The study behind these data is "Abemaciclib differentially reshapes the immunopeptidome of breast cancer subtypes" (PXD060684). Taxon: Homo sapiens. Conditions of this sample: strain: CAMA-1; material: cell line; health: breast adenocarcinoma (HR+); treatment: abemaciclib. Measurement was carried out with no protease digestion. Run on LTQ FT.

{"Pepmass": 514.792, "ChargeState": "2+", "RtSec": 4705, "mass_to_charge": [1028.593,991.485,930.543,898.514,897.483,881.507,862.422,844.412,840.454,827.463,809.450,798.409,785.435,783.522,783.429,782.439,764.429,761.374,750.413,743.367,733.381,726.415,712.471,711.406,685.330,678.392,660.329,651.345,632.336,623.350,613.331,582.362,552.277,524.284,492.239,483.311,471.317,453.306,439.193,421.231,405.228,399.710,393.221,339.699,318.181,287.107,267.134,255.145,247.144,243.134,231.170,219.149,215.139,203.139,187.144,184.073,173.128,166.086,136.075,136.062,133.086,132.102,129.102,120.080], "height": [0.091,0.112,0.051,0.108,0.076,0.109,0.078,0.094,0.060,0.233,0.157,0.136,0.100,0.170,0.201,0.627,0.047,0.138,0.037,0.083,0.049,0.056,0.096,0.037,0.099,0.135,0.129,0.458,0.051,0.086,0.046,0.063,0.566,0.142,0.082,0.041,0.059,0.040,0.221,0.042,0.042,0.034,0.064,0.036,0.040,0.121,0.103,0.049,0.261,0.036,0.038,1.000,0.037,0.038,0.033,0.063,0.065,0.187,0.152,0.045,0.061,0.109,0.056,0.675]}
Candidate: FVAETHIVL
Certainty: very strong
Modified residues: none | Formula: C49H77N11O13 | Intensity explained: 42% | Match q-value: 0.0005 | Source protein: Dolichyl-diphosphooligosaccharide--protein glycosyltransferase subunit MAGT1 (MAGT1, Q9H0U3) | Measured neutral mass: 1027.569 Da | Order taken from the database: T5-H6
Assignments:
| m/z | ion |
|---|---|
| 120.080 | imm(F) |
| 132.102 | y1 |
| 219.149 | a2 |
| 231.170 | y2 |
| 247.144 | b2 |
| 318.181 | b3 |
| 399.710 | b7++ |
| 439.193 | int. AETH |
| 582.362 | y5 |
| 685.330 | b6 |
| 711.406 | y6 |
| 764.429 | y7-H2O |
| 782.439 | y7 |
| 798.409 | b7 |
| 881.507 | y8 |
| 897.483 | b8 |
Probably mixed in: VM(+15.99)APRTLLL, 2+, precursor 515.31. Ions: y6 712.471, b7 785.435, b8 898.514, y8 930.543